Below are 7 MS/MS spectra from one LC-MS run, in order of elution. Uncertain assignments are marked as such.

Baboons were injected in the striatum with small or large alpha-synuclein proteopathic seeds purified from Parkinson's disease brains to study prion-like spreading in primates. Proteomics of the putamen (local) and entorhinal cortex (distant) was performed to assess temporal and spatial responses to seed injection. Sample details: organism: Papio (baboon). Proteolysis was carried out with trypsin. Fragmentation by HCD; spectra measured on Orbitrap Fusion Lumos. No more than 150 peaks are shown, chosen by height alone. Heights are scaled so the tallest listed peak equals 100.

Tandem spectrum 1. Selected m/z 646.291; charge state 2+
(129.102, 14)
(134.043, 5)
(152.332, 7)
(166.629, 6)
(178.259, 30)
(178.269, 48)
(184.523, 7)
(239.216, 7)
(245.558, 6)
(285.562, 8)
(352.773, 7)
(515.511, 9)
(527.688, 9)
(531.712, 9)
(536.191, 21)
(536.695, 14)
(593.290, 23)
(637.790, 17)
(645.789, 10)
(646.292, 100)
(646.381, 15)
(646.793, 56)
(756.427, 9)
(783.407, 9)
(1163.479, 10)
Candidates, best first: no confident match

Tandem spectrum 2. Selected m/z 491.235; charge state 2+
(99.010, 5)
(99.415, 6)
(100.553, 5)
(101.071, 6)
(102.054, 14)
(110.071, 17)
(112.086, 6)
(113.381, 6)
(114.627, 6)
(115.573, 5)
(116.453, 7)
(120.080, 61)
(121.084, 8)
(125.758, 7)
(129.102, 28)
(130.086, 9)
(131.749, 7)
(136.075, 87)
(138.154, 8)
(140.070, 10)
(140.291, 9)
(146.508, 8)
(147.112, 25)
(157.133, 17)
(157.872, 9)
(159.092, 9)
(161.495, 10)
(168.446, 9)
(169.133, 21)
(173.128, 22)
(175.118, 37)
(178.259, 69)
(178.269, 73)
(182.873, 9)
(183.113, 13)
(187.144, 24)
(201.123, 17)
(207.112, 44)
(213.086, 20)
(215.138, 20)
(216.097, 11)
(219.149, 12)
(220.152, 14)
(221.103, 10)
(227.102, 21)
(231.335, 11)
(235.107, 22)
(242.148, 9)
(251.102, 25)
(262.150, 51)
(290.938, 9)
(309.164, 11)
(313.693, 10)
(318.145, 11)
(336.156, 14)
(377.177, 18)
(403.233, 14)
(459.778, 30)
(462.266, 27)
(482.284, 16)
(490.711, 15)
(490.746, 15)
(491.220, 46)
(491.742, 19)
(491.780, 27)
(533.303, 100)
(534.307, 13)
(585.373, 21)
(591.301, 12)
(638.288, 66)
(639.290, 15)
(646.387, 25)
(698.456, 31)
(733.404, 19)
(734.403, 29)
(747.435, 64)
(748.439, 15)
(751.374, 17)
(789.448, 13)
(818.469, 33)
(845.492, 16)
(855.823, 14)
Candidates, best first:
1. ETLFNDSR (confidence 80%)
Peak identities: 102.054 = a1 | 112.086 = immonium R-NH3 | 120.080 = immonium F | 121.084 = immonium F 13C | 175.118 = y1 | 213.086 = b2-H2O | 262.150 = y2 | 377.177 = y3 | 638.288 = y5 | 639.290 = y5 13C | 751.374 = y6
Likely co-fragmented peptide: YATLATVSR (2+, m/z 491.27): 235.107 = b2 | 336.156 = b3 | 462.266 = y4 | 533.303 = y5 | 646.387 = y6 | 747.435 = y7 | 818.469 = y8

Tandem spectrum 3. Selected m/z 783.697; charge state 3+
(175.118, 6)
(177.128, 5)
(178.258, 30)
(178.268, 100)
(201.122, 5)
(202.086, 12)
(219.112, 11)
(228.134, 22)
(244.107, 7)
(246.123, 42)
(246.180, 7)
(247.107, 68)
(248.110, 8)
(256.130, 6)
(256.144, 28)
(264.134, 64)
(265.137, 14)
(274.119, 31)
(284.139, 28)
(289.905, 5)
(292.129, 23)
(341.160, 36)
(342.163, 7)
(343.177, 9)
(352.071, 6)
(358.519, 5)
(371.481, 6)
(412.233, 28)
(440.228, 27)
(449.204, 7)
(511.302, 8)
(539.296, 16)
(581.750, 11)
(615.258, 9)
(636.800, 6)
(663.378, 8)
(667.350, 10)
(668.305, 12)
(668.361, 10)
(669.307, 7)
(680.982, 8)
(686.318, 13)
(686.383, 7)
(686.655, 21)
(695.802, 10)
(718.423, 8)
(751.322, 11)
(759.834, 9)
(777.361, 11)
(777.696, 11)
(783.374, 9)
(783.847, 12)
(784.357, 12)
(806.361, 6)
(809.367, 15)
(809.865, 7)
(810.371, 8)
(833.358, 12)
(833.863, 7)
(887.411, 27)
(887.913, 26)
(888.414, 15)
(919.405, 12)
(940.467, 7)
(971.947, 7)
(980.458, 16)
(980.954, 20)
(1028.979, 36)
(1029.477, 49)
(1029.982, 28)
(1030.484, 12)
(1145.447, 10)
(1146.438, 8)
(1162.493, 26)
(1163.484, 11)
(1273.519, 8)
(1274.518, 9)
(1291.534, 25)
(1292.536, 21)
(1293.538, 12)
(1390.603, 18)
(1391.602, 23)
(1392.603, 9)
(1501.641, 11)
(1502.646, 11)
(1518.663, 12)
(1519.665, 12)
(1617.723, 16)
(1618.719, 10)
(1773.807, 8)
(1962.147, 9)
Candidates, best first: unknown
Seems to contain ions of: QYPWGVVQVENENHC[+57.0215]DFVK (3+, m/z 783.36): 246.180 = y2 | 292.129 = b2 | 668.305 = y5 | 919.405 = y7 | 1162.493 = y9 | 1291.534 = y10 | 1390.603 = y11 | 1518.663 = y12 | 1617.723 = y13

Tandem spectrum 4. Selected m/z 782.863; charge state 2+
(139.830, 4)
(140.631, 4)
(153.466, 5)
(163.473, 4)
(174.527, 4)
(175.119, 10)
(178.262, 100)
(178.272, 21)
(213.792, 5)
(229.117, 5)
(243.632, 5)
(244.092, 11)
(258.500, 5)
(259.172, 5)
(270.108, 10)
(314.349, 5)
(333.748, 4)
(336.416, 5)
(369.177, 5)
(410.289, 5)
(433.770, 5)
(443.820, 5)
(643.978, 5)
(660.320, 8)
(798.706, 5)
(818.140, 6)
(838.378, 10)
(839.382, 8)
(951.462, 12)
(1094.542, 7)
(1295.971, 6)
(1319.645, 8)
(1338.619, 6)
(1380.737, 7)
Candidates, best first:
1. MNPGDVITFDNWR (confidence 85%)
Peak identities: 175.119 = y1 | 660.320 = y11^2+ | 838.378 = y6 | 839.382 = y6 13C | 951.462 = y7 | 1319.645 = y11

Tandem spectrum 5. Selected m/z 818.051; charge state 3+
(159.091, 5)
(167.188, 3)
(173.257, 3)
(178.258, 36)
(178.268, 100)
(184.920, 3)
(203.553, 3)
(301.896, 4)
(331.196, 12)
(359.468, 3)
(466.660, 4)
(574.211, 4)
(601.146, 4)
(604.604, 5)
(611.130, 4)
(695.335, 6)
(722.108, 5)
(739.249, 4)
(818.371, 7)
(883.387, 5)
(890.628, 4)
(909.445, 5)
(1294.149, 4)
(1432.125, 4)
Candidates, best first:
1. QWQPDVEWAQQFGGAVMYPSK (confidence 50%)
Peak identities: 159.091 = immonium W | 331.196 = y3 | 883.387 = b7 | 909.445 = y9

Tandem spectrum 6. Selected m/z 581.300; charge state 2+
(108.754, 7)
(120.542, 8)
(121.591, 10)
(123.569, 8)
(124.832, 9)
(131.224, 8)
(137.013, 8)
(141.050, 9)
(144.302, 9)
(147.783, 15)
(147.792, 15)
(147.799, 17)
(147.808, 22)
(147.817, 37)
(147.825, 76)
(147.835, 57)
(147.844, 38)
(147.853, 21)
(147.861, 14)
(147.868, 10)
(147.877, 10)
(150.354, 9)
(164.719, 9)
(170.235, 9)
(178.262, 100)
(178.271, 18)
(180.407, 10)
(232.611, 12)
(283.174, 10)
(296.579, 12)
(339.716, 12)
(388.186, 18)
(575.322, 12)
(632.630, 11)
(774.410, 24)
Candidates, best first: unidentified

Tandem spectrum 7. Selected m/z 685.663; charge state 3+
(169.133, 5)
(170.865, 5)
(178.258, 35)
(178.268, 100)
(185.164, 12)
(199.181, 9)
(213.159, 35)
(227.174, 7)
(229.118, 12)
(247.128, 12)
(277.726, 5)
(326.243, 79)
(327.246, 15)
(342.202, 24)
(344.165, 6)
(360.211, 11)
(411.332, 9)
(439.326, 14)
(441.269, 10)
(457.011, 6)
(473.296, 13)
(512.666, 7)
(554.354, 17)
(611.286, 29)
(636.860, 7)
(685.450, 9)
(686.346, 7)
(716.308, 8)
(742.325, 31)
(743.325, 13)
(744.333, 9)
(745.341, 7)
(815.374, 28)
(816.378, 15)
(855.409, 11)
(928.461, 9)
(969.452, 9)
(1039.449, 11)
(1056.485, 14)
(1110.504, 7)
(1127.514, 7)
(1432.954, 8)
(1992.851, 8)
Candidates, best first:
1. VPSTETEALASNLMGMFEK (confidence 90%)
Peak identities: 169.133 = a2 | 611.286 = y5 | 742.325 = y6 | 743.325 = y6 13C | 744.333 = y6 13C2 | 745.341 = y6 13C3 | 815.374 = b8 | 816.378 = b8 13C | 855.409 = y7 | 928.461 = b9 | 969.452 = y8 | 1039.449 = y9-NH3 | 1056.485 = y9 | 1110.504 = y10-NH3 | 1127.514 = y10